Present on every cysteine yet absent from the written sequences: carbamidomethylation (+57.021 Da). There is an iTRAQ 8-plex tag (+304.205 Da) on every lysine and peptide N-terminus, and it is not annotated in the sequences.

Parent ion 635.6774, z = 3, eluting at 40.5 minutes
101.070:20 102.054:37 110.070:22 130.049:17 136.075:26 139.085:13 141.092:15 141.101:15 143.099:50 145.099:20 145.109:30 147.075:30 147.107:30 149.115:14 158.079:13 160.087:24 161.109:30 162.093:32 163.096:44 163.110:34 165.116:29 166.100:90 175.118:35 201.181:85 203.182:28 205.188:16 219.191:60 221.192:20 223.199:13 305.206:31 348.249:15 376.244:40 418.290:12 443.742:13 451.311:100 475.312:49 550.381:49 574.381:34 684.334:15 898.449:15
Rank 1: AVVGT(+79.97)DGEEIVK - 90%
PTMs: phosphorylation on T5
Precursor error: -0.7 ppm
Matched intensity: 28%
Bond coverage: 5 of 11
Order not fixed by the main ion series: G4-I10
Peak labels:
- Imm-E, 102.054
- cleaved tag, 305.206
- a1+, 348.249
- b1+, 376.244
- y1+, 451.311
- b2+, 475.312
- y2+, 550.381
- b3+, 574.381

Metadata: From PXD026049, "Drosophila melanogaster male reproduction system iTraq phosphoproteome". Biological source: Drosophila melanogaster. Recorded for this sample: material: male reproductive system (testis, accessory gland, ejaculatory duct, ejaculatory bulb); extract: TiO2 phosphopeptide enrichment; mixed conditions: Wolbachia wMel-infected and uninfected males, 3 replicates each. Cleavage enzyme: trypsin. MS/MS on Q Exactive HF, fragmentation by HCD.